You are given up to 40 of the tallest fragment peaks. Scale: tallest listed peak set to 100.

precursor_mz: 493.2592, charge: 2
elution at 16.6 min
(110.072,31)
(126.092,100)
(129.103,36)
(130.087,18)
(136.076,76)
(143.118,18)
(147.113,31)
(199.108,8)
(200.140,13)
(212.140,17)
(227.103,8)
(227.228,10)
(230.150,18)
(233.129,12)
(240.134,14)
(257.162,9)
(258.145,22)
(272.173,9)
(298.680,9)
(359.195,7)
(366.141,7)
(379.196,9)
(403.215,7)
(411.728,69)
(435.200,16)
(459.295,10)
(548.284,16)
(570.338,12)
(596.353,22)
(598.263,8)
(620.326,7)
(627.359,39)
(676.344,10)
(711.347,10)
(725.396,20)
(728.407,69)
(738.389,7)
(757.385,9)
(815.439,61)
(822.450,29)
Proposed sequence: YPEHAIQK
Reliability: confident, 99%
Could also be: n/a
Modifications: none
Molecular formula: C45H68N12O13
Source protein: DNA replication licensing factor MCM5 (mcm5, Q6NV07)
Protein positions: 705-712
Species: Danio rerio
What each peak is:
m/z 110.072: imm(H)
m/z 129.103: y1-H2O
m/z 130.087: y1-NH3
m/z 136.076: imm(Y)
m/z 147.113: y1
m/z 199.108: int PE-CO
m/z 227.103: int PE
m/z 230.150: y4++
m/z 233.129: a2
m/z 257.162: y2-H2O
m/z 258.145: y2-NH3
m/z 298.680: y5++
m/z 403.215: y7-NH3++
m/z 411.728: y7++
m/z 435.200: int PEHA
m/z 459.295: y4
m/z 548.284: int PEHAI
m/z 596.353: y5
m/z 598.263: b5
m/z 676.344: int PEHAIQ
m/z 711.347: b6
m/z 725.396: y6
m/z 822.450: y7

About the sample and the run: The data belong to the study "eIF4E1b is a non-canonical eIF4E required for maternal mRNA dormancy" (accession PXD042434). Sample species: Danio rerio. Protein cleavage by trypsin. How were the ions fragmented? By HCD.